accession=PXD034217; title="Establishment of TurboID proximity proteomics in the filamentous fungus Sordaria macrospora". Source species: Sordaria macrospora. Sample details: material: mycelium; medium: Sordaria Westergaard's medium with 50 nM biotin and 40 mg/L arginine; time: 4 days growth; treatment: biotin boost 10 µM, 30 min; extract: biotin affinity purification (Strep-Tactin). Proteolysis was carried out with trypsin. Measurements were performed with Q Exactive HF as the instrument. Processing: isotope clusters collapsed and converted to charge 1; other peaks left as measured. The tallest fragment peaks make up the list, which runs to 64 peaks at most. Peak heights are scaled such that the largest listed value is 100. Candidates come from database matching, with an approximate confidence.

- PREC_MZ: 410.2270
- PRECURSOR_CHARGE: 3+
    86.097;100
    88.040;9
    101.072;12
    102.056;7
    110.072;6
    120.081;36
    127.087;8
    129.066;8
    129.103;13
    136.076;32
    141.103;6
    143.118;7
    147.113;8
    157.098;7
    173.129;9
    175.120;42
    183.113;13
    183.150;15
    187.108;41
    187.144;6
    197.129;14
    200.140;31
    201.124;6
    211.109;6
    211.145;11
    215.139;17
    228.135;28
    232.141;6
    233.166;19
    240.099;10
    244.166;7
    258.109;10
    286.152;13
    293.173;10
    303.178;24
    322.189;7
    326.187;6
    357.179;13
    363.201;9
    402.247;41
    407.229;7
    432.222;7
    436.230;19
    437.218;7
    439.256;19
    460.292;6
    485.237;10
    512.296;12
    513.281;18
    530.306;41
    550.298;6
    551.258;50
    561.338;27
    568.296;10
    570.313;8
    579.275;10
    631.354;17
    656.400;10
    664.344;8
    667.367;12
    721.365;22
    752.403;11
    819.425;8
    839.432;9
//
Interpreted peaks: 86.097 (imm. L/I), 175.120 (y1+), 402.247 (y3+), 530.306 (y4+), 200.140 (a2+), 228.135 (b2+), 303.178 (y2+), 513.281 (y4-NH3+), 631.354 (y5+), 357.179 (b3+), 286.152 (y2-NH3+), 101.072 (imm. Q), 512.296 (y4-H2O+), 485.237 (b4+), 102.056 (imm. E), 211.109 (b2-NH3+)
Candidate sequences:
1. NLEQLTQVQR - high, 99%
Mods: none
Calculated monoisotopic mass: 1227.6571 Da
Error: +1.6 ppm
Bonds covered: 8 of 9
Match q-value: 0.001
From protein: Kinesin-like protein (SMACR_04781, A0A8S9A8R2)
Position in protein: 790-799
Measured neutral mass: 1227.659 Da
Order taken from the database: N1-L2